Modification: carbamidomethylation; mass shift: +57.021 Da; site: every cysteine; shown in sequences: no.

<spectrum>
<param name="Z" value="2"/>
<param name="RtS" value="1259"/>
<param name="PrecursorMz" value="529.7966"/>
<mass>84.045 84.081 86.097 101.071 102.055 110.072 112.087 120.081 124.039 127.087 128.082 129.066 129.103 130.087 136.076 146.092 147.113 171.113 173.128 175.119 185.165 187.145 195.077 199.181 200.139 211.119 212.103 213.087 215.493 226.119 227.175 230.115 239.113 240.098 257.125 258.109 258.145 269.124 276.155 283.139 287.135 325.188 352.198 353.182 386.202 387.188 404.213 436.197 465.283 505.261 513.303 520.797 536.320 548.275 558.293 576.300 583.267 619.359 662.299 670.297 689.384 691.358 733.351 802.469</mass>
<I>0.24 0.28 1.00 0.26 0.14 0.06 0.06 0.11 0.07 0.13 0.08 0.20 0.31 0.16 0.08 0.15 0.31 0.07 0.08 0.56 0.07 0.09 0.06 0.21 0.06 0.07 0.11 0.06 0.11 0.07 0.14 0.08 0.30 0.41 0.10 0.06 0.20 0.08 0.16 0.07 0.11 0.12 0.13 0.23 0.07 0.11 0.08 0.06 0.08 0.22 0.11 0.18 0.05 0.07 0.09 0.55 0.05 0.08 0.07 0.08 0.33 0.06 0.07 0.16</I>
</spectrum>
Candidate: QQIIATQEK
Conf.: very strong
Monoisotopic mass: 1057.5768 Da; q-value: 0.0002; Species: Homo sapiens; Order not fixed by the main ion series: none
Peak labels: 84.045: Imm-E-H2O, 84.081: Imm-K-NH3, 86.097: Imm-L/I, 101.071: a1, 102.055: Imm-E, 129.103: y1-H2O, 130.087: y1-NH3, 147.113: y1, 199.181: II-CO internal, 212.103: TQ-H2O internal, 227.175: II internal, 230.115: TQ internal, 239.113: b2-H2O, 240.098: b2-NH3, 257.125: b2, 258.109: QE internal, 258.145: y2-H2O, 276.155: y2, 352.198: b3-H2O, 353.182: b3-NH3, 386.202: y3-H2O, 387.188: y3-NH3, 404.213: y3, 465.283: b4-H2O, 505.261: y4, 520.797: precursor-H2O++, 536.320: b5-H2O, 558.293: y5-H2O, 576.300: y5, 689.384: y6, 802.469: y7

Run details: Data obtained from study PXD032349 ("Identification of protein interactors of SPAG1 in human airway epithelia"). Sample species: Homo sapiens. The proteins underwent trypsin digestion. Acquisition details: instrument Q Exactive HF, fragmentation HCD.